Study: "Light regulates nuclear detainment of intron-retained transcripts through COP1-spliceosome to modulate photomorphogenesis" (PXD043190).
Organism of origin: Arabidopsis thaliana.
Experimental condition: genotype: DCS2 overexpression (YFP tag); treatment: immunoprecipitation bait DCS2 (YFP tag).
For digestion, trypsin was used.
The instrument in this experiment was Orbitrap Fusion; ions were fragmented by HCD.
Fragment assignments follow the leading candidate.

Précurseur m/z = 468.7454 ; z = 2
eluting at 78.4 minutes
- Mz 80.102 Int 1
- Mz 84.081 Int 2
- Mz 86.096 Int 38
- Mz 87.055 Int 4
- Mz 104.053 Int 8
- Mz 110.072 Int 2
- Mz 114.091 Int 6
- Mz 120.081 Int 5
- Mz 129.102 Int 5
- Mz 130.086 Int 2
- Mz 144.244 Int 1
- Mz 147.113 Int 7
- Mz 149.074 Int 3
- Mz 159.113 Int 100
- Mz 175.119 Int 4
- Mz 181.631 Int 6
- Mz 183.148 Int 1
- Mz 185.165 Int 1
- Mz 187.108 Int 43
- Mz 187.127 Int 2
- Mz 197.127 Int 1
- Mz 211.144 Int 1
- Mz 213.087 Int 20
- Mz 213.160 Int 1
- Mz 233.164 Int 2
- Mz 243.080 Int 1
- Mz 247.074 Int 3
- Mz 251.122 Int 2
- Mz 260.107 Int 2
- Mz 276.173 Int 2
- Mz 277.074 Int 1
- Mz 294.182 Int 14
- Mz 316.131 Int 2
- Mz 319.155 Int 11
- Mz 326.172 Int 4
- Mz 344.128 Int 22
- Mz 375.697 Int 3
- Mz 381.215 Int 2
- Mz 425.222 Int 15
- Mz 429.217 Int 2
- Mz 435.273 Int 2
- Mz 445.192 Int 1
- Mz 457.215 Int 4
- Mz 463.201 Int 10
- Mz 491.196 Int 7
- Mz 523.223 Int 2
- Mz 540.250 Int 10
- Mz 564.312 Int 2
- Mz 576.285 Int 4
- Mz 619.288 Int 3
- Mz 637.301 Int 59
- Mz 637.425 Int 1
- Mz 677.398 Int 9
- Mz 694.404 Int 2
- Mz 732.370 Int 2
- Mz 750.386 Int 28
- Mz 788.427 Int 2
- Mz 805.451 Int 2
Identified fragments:
m/z 147.113: y1 +K
m/z 294.182: y2 +F
m/z 425.222: y3 +M
m/z 540.250: y4 +D
m/z 637.301: y5 +P
m/z 319.155: y5 2+
m/z 750.386: y6 +L
m/z 375.697: y6 2+
m/z 187.108: b2 +SV
m/z 129.102: y1-H2O
m/z 130.086: y1-NH3
m/z 276.173: y2-H2O
m/z 523.223: y4-NH3
m/z 619.288: y5-H2O
m/z 732.370: y6-H2O
m/z 159.113: a2
m/z 183.148: int(LP-CO)
m/z 185.165: int(VL-CO)
m/z 211.144: int(LP)
m/z 213.087: int(PD)
m/z 213.160: int(VL)
m/z 247.074: int(DM)
m/z 326.172: int(LPD)
m/z 344.128: int(PDM)
m/z 457.215: int(LPDM)
m/z 491.196: int(PDMF)
m/z 84.081: imm. K-NH3
m/z 86.096: imm. L/I
m/z 104.053: imm. M
m/z 120.081: imm. F
Proposed sequence: SVLPDMFK - 0.99
Formula: C43H69N9O12S; Theoretical neutral mass: 935.4786 Da; Precursor error: -2.6 ppm; Share of listed intensity explained: 84%; Cleavages seen: 6 of 7; Protein: Aconitate hydratase 1 (ACO1, Q42560); Residues: 607-614; Taxon: Arabidopsis thaliana; Precursor neutral mass: 935.476 Da; Specificity: one end was not made by the enzyme